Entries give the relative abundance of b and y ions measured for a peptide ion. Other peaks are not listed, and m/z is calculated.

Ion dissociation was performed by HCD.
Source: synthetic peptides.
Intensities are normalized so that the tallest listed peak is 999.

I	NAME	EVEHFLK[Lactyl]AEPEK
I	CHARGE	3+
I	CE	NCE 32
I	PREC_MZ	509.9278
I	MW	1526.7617
(147.113, 311) "y(1)"
(187.108, 5) "y(3)++"
(229.118, 63) "b(2)"
(276.155, 144) "y(2)"
(287.148, 14) "y(5)++"
(373.208, 999) "y(3)"
(387.206, 28) "y(6)++"
(495.220, 21) "b(4)"
(502.251, 129) "y(4)"
(513.766, 7) "b(8)++"
(517.282, 5) "y(8)++"
(573.288, 646) "y(5)"
(585.811, 70) "y(9)++"
(642.288, 40) "b(5)"
(650.333, 84) "y(10)++"
(699.867, 22) "y(11)++"
(773.404, 289) "y(6)"
(886.488, 29) "y(7)"
(1026.526, 8) "b(8)"
(1033.556, 49) "y(8)"
(1155.568, 22) "b(9)"
END

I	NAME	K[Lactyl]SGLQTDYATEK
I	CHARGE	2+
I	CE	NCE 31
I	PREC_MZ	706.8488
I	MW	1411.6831
(147.113, 712) "y(1)"
(276.155, 221) "y(2)"
(288.155, 429) "b(2)"
(345.177, 999) "b(3)"
(377.203, 257) "y(3)"
(414.193, 47) "y(7)++"
(448.240, 468) "y(4)"
(458.261, 487) "b(4)"
(478.222, 311) "y(8)++"
(569.275, 153) "b(10)++"
(586.320, 35) "b(5)"
(606.791, 176) "y(11)++"
(611.304, 265) "y(5)"
(687.367, 25) "b(6)"
(726.330, 122) "y(6)"
(802.394, 58) "b(7)"
(827.378, 624) "y(7)"
(955.437, 382) "y(8)"
(965.457, 74) "b(8)"
(1068.521, 117) "y(9)"
(1125.542, 713) "y(10)"
(1212.574, 340) "y(11)"
END

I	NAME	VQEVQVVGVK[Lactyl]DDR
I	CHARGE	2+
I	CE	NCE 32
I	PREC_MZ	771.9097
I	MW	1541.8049
(175.119, 319) "y(1)"
(228.134, 962) "b(2)"
(290.146, 365) "y(2)"
(357.177, 999) "b(3)"
(381.193, 37) "y(6)++"
(405.173, 104) "y(3)"
(456.245, 316) "b(4)"
(584.304, 129) "b(5)"
(605.289, 148) "y(4)"
(658.346, 13) "y(11)++"
(683.372, 153) "b(6)"
(704.357, 100) "y(5)"
(761.379, 943) "y(6)"
(782.441, 21) "b(7)"
(860.447, 774) "y(7)"
(938.531, 9) "b(9)"
(959.516, 556) "y(8)"
(1087.574, 774) "y(9)"
(1186.643, 311) "y(10)"
(1315.685, 427) "y(11)"
(1368.701, 12) "b(12)"
END

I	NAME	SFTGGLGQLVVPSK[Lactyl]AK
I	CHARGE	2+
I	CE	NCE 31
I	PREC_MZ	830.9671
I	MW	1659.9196
(147.113, 38) "y(1)"
(218.150, 54) "y(2)"
(235.108, 127) "b(2)"
(336.155, 50) "b(3)"
(393.177, 21) "b(4)"
(418.266, 33) "y(3)"
(450.198, 56) "b(5)"
(505.298, 45) "y(4)"
(521.319, 6) "y(9)++"
(563.282, 46) "b(6)"
(602.351, 999) "y(5)"
(606.372, 3) "y(11)++"
(620.304, 29) "b(7)"
(701.419, 290) "y(6)"
(713.917, 10) "y(14)++"
(748.362, 47) "b(8)"
(757.914, 2) "b(15)++"
(787.451, 2) "y(15)++"
(800.488, 225) "y(7)"
(913.572, 182) "y(8)"
(960.515, 22) "b(10)"
(1041.630, 95) "y(9)"
(1098.652, 143) "y(10)"
(1156.636, 1) "b(12)"
(1211.736, 39) "y(11)"
(1268.757, 31) "y(12)"
(1325.779, 30) "y(13)"
(1426.826, 19) "y(14)"
END